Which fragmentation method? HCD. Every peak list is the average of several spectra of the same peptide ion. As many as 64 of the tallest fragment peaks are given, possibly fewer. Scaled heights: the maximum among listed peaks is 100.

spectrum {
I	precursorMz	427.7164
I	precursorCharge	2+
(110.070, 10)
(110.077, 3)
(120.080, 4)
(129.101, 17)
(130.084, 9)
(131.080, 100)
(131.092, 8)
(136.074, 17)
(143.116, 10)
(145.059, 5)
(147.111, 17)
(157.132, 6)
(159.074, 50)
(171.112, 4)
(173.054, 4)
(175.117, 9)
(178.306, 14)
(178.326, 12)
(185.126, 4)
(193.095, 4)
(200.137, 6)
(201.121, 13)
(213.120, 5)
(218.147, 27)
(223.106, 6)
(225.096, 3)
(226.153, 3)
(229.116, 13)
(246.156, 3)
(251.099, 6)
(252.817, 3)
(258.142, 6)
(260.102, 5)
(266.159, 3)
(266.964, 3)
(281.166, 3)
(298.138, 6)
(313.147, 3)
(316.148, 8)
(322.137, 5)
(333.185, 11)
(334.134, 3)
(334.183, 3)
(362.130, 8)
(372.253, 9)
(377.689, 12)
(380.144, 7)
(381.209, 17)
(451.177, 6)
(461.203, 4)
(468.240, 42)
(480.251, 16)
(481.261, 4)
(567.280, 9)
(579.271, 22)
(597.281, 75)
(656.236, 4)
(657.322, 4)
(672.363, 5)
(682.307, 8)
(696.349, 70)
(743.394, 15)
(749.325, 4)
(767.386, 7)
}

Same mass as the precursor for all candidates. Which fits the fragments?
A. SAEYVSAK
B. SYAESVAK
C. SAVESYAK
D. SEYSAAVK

C

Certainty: 0.99
Assigned peaks: 129.101 -> y(1)-H2O | 130.084 -> y(1)-NH3 | 131.080 -> a(2) | 136.074 -> Imm-Y | 143.116 -> internal AV-CO | 147.111 -> y(1) | 159.074 -> b(2) | 171.112 -> internal AV | 200.137 -> y(2)-H2O | 201.121 -> y(2)-NH3 | 218.147 -> y(2) | 223.106 -> internal SY-CO | 229.116 -> internal VE | 251.099 -> internal SY | 258.142 -> b(3) | 298.138 -> internal VES-H2O | 316.148 -> internal VES | 322.137 -> internal SYA | 362.130 -> internal ESY-H2O | 380.144 -> internal ESY | 381.209 -> y(3) | 451.177 -> internal ESYA | 468.240 -> y(4) | 579.271 -> y(5)-H2O | 597.281 -> y(5) | 696.349 -> y(6) | 767.386 -> y(7)